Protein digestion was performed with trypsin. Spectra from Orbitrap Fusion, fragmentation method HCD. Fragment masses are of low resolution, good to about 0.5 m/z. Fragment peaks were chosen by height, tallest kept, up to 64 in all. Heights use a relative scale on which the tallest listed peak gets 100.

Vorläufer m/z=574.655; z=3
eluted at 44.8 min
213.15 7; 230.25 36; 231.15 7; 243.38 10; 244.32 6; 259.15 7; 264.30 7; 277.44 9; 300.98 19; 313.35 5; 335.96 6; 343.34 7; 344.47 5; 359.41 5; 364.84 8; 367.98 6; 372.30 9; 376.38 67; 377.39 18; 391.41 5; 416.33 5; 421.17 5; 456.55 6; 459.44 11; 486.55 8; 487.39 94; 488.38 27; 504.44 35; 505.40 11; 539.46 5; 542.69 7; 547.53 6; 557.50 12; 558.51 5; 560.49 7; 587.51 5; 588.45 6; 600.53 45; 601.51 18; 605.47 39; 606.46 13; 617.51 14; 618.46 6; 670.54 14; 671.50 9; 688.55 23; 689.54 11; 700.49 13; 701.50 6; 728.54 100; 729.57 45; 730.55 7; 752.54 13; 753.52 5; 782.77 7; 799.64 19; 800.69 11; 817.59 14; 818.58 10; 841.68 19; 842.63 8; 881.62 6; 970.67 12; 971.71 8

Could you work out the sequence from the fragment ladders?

Neutral mass 1720.943 Da (precursor m/z 574.655, 3+).

The y ions, taken from the C-terminus, build up from water plus a proton (19.018):
y1 376.38: +357.36 = K(+229.16)
y2 504.44: +128.06 = Q
y3 605.47: +101.03 = T
y4 752.54: +147.07 = tentatively F, or M(+15.99)
y5 881.62: +129.08 = E
Delta (MH+ - last y): 840.33 = a gap, left open

b ions in order from the N-terminus, measured from a proton (1.007):
b2 372.30: +371.29 = tentatively A + A, after taking off the terminal +229.16
b3 487.39: +115.09 = D
b4 600.53: +113.14 = L/I
b5 728.54: +128.01 = Q
b6 841.68: +113.14 = L/I
b7 970.67: +128.99 = E

Together the steps give <371.29>DLQLE<147.07>TQK(tmt), with each open stretch written as its mass. Each L may be isoleucine.

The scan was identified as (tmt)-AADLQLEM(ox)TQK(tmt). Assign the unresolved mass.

(tmt)-AA accounts for the 371.29 gap (calc. 371.237).
M(ox) accounts for the 147.07 gap (calc. 147.035).
Calculated mass 1720.944 Da; observed 1720.943 Da.

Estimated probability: 99%
Peak labels: b4 2+ 300.98, y1-NH3 359.41, b5 2+ 364.84, b2 372.30, y1 376.38, y1 isotope 377.39, a3 459.44, b3 487.39, b3 isotope 488.38, y2 504.44, y2 isotope 505.40, y3-H2O 587.51, y3-NH3 588.45, b4 600.53, b4 isotope 601.51, y3 605.47, y3 isotope 606.46, b5 728.54, b5 isotope 729.57, y4 752.54, y4 isotope 753.52, b6 841.68, b6 isotope 842.63, y5 881.62, b7 970.67, b7 isotope 971.71